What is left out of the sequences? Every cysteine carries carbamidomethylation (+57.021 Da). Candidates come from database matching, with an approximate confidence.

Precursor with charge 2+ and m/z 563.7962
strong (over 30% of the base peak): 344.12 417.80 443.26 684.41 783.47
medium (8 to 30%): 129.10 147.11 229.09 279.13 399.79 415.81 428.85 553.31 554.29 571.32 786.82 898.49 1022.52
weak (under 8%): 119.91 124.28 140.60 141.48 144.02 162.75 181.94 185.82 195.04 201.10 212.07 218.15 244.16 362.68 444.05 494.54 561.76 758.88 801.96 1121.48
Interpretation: NNDVLQPQAK (secure, 99%)
Formula: C47H79N15O17
Mass error: +0.0 ppm
Cleavages seen: 7 of 9
Protein's organism: Homo sapiens
Measured neutral mass: 1125.578 Da
Identified fragments: 147.11 y1 | 218.15 y2 | 443.26 y4 | 571.32 y5 | 684.41 y6 | 783.47 y7 | 898.49 y8 | 229.09 b2 | 344.12 b3 | 129.10 y1-H2O | 554.29 y5-NH3 | 212.07 b2-NH3 | 201.10 a2

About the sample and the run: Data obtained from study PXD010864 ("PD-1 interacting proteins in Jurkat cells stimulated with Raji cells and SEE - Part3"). The origin of the sample is Homo sapiens. enzyme=trypsin. Run on Orbitrap Fusion Lumos. Charge deconvolution was applied to those fragments whose charge was readable.